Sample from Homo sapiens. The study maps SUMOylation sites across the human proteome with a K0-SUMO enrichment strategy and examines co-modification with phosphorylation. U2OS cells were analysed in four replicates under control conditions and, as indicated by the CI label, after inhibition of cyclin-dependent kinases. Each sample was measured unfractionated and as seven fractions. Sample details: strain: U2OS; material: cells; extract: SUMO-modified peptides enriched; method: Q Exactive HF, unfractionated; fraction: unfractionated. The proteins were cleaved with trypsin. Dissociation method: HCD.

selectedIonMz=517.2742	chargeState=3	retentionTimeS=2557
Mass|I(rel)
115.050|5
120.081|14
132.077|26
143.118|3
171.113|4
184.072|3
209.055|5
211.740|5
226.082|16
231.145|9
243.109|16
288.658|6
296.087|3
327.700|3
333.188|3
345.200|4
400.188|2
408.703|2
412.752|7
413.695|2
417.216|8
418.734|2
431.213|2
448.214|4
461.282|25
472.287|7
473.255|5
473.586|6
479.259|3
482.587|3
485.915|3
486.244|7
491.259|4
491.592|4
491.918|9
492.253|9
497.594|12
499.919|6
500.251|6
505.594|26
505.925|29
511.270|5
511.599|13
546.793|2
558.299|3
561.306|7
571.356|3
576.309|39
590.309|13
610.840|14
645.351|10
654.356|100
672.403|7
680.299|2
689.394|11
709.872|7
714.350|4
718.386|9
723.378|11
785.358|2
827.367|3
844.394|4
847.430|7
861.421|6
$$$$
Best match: NQSVREFLDGTRK, confident
Modified residues: none
Formula: C65H108N22O22
Calculated monoisotopic mass: 1548.8009 Da
Precursor error: -0.1 ppm
Matched intensity: 55%
Protein match: Protein PML (PML, P29590)
Protein positions: 171-183
Precursor neutral mass: 1548.801 Da
Order taken from the database: R5-E6, G10-K13
Labelled peaks:
120.081	imm(F)
226.082	b2-NH3
231.145	y4²⁺
243.109	b2
288.658	y5²⁺
345.200	y6²⁺
418.734	y7²⁺
431.213	b7²⁺
461.282	y4
479.259	y12³⁺
511.270	prec-H2O³⁺
511.599	prec-NH3³⁺
558.299	y5-H2O
561.306	y9²⁺
576.309	y5
610.840	y10²⁺
645.351	y11-H2O²⁺
654.356	y11²⁺
689.394	y6
709.872	y12-NH3²⁺
714.350	b6
718.386	y12²⁺
844.394	b7-NH3
861.421	b7